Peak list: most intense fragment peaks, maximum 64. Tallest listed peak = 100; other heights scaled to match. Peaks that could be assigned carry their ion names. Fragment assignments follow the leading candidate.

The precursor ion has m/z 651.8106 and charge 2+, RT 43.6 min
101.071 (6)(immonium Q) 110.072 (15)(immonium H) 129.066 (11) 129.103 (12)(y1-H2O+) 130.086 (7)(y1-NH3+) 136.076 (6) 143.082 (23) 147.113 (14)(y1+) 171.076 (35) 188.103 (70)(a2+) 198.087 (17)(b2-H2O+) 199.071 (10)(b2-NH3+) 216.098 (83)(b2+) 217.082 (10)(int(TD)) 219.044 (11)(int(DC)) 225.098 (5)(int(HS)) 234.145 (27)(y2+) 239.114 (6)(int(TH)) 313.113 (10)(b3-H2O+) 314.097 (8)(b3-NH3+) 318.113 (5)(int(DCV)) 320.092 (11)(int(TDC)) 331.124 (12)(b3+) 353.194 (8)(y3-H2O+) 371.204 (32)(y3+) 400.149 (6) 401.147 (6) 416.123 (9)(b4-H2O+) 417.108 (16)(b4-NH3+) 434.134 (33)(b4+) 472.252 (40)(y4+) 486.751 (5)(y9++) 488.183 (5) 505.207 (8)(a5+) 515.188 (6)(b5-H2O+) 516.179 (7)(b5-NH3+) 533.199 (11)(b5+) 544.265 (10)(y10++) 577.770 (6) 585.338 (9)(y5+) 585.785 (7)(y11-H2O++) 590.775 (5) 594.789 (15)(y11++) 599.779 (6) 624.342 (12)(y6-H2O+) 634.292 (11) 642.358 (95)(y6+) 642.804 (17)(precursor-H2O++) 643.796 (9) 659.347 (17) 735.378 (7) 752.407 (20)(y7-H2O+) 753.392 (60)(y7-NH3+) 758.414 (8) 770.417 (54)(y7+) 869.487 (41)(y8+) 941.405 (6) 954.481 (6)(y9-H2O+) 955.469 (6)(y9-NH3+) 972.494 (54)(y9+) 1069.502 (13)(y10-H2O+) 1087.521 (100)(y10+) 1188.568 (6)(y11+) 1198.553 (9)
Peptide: NTDCVQGLTHSK
Confidence in the match: very high, 99%
Next best: none found
Elemental formula: C52H87N17O20S
Precursor error: +2.5 ppm
Explained intensity: 85%
Backbone bonds with an ion: 11 of 11
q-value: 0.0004
Source protein: Sodium/potassium-transporting ATPase subunit alpha-3 (Atp1a3, Q6PIC6)
Protein positions: 46-57
Cleavage: one end was not made by the enzyme

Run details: Taxon: Mus musculus. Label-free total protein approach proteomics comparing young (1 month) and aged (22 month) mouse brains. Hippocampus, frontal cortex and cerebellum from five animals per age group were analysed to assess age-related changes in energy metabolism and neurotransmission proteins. Brain regions lysed in SDS; MED FASP digestion with LysC then trypsin without cysteine alkylation; LC-MS/MS on Q Exactive HF; MaxQuant analysis with total protein approach quantification. The protein sample was treated with trypsin for digestion. Mass spectrometer: Q Exactive HF. Fragmentation method: HCD.